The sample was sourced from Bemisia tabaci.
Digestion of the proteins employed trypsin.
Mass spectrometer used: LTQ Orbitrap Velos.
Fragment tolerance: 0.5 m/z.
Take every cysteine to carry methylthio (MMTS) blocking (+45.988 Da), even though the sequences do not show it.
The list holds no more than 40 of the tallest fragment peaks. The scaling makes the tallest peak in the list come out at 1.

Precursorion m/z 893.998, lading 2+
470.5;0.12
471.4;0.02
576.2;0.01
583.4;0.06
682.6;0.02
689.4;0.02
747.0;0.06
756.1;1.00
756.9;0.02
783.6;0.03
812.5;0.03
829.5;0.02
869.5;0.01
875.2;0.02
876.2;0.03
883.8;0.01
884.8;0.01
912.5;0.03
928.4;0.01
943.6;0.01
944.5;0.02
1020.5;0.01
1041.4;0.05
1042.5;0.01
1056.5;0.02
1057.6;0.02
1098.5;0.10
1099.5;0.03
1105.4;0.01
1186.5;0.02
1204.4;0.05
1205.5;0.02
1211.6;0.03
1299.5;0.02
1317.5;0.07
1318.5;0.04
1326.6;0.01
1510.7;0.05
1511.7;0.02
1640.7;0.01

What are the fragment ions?
y4: 470.5
y5 +L: 583.4
y7 +TV: 783.6
y8 +E: 912.5
y9 +E: 1041.4
y10 +G: 1098.5
y11 +L: 1211.6
y14 +PSD: 1510.7
y14²⁺: 756.1
y15²⁺ +L: 812.5
b6: 689.4
b10: 1105.4
b11 +V: 1204.4
b12 +L: 1317.5
y14-H2O²⁺: 747.0
b11-H2O: 1186.5
y4 iso1: 471.4
y9 iso1: 1042.5
y10 iso1: 1099.5
b11 iso1: 1205.5
b12 iso1: 1318.5
y14 iso1: 1511.7

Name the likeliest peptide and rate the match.
YLPSDLGEETVLPLLK, secure, 99%